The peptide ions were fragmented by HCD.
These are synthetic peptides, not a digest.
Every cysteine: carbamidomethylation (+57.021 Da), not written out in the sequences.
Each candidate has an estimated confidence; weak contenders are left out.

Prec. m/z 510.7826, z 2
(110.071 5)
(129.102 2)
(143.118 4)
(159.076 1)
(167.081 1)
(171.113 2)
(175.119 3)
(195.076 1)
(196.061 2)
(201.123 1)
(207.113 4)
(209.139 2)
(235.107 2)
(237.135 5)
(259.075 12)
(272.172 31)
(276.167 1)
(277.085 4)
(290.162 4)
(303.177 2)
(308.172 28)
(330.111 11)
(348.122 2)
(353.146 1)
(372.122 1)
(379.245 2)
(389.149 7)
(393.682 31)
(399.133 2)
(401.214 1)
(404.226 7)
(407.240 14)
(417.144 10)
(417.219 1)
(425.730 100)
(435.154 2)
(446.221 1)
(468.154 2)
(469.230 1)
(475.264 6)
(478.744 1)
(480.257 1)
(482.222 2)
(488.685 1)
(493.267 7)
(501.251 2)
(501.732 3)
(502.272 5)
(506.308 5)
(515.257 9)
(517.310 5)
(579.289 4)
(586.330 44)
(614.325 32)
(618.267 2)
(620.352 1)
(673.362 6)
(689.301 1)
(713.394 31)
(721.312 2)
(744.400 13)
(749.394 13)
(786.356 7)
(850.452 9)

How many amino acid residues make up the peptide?
It has 9 residues.

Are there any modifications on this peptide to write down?
No modifications to list.

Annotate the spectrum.
110.07: imm H, 143.12: a2, 171.11: b2, 175.12: y1, 209.14: internal VH-CO, 237.14: internal VH, 272.17: y2, 290.16: b3-H2O, 308.17: b3, 379.25: a4, 401.21: y3, 407.24: b4, 417.22: y7-NH3++, 425.73: y7++, 475.26: y8++, 502.27: precursor-NH3++, 506.31: b5, 515.26: y4, 614.33: y5, 620.35: b6, 713.39: y6, 749.39: b7, 850.45: y7

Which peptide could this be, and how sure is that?
AVHVVNEPR [almost certain, 99%]

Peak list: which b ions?
b2, b3, b4, b5, b6 and b7.

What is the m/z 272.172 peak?
The ion y2 gives the peak at m/z 272.172; it corresponds to the last 2 residues (PR), charge 1+.

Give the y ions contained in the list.
y1, y2, y3, y4, y5, y6, y7 and y8.

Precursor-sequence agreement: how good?
The theoretical m/z is 510.7829, which gives an error of -0.6 ppm.